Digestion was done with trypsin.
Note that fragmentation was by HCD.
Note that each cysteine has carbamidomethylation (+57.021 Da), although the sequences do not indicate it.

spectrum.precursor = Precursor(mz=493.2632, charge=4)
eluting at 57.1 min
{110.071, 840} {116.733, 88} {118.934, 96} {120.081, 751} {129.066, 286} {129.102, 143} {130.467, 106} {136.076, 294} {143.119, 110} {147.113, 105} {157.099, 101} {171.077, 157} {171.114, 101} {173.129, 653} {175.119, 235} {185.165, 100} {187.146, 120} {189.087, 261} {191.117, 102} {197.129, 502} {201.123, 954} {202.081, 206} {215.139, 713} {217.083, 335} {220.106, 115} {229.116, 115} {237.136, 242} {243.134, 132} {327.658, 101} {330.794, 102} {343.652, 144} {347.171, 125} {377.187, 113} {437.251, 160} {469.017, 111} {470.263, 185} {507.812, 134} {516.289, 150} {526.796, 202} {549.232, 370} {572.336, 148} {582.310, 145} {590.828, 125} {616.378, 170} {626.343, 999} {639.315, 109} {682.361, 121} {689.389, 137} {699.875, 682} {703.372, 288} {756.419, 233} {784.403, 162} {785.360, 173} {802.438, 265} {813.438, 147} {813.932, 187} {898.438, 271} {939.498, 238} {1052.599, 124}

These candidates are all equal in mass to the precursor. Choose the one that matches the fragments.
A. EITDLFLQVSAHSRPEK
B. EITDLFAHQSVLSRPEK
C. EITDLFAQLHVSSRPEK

It's C: EITDLFAQLHVSSRPEK. Per candidate, the matched b and y ions number 6 for A, 7 for B and 11 for C.

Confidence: very high
Identified fragments: 110.07: immonium H; 120.08: immonium F; 129.10: y1-H2O; 147.11: y1; 189.09: TD-CO internal; 201.12: DL-CO internal; 215.14: a2; 217.08: TD internal; 229.12: DL internal; 237.14: HV internal; 243.13: b2; 347.17: FAQ internal; 437.25: LHVS internal; 526.80: y9^2+; 582.31: y10-NH3^2+; 590.83: y10^2+; 626.34: y11^2+; 699.88: y12^2+; 703.37: y6; 756.42: y13^2+; 802.44: y7; 813.93: y14^2+; 939.50: y8